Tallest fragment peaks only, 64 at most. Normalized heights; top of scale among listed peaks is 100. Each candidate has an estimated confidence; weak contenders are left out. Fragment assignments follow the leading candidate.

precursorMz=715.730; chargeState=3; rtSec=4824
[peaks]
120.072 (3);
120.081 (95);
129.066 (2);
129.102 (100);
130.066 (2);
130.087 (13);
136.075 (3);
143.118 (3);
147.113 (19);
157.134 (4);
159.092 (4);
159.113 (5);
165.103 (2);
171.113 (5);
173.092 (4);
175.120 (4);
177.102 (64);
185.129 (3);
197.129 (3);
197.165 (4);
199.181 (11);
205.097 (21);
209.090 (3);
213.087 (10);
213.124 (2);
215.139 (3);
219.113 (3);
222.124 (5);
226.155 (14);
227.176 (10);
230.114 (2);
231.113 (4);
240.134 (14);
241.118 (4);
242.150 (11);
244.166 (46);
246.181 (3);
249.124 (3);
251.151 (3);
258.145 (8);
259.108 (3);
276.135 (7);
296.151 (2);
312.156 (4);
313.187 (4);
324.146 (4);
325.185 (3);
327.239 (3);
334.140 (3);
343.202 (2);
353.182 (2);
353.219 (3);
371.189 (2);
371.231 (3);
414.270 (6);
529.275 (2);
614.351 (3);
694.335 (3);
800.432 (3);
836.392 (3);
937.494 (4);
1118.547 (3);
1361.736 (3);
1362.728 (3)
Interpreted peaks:
- y1-H2O, 129.102
- y1-NH3, 130.087
- y1, 147.113
- imm. W, 159.092
- y2-H2O, 226.155
- b2-H2O, 240.134
- b2-NH3, 241.118
- IGA internal, 242.150
- y2, 244.166
- b2, 258.145
- PDV internal, 312.156
- GAIA internal, 313.187
- b3-H2O, 353.219
- b3, 371.231
- y4, 414.270
- y6, 614.351
- y7, 800.432
- y8, 937.494
Interpretation: KEIGAIATPDVIHWAEGLPK (90%)
Intensity explained: 44%; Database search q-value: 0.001; Precursor neutral mass: 2144.168 Da; Residues the ladder does not order: K1-E2, G4-I12, A15-E16, G17-L18

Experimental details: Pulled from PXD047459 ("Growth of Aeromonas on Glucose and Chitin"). Species listed for the study: Aeromonas bestiarum and Aeromonas rivuli. Experimental condition: strain: DSM 13956; material: culture supernatant (secretome); medium: M9 minimal medium with amorphous chitin 0.5 g/L. The peptides result from digestion with trypsin. Spectra were acquired by HCD fragmentation; the instrument was Q Exactive HF.